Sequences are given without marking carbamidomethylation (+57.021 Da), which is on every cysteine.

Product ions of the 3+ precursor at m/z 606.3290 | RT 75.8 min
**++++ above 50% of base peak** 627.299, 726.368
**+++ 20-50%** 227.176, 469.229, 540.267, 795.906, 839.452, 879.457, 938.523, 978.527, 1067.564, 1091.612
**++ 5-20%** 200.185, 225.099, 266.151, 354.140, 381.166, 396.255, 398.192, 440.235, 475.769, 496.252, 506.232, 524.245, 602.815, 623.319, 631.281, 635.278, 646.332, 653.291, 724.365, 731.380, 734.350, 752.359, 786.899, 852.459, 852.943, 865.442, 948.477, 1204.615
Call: LIEGLSHEVIVSAACGR[+6.0201]
Est. probability: 99%
PTMs: a heavy SILAC label on R17
Chemical formula: C71[13C]6H131N23O25S
Monoisotopic mass: 1815.9608 Da
Matched intensity: 77%
Backbone bonds with an ion: 12 of 16
Source protein: Protein RCC2 (RCC2, Q9P258)
Position in protein: 195-211
Protein's organism: Homo sapiens
Neutral mass: 1815.965 Da
Stretches of unproven order: G4-L5, C15-R17
Matched peaks: y3+ 398.19, y4+ 469.23, y5+ 540.27, y6+ 627.30, y7+ 726.37, y8+ 839.45, y9+ 938.52, y10+ 1067.56, y11+ 1204.62, y11++ 602.82, y12++ 646.33, y14++ 731.38, y15++ 795.91, b2+ 227.18, b8+ 879.46, b8++ 440.24, b9+ 978.53, b10+ 1091.61, y3-NH3+ 381.17, y15-H2O++ 786.90, SH internal 225.10, SHE internal 354.14

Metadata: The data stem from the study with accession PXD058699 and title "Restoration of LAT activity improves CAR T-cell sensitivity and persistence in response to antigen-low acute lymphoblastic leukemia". Source organism: Homo sapiens. Experimental condition: strain: Jurkat (CD22BBz CAR clone) co-incubated with NALM6; material: cells; time: 15 min co-incubation; extract: phosphopeptides (TiO2 and Fe-NTA enrichment); fraction: high pH fraction 11. Enzyme used for proteolysis: trypsin. Instrument: Q Exactive HF-X (fragmentation by HCD).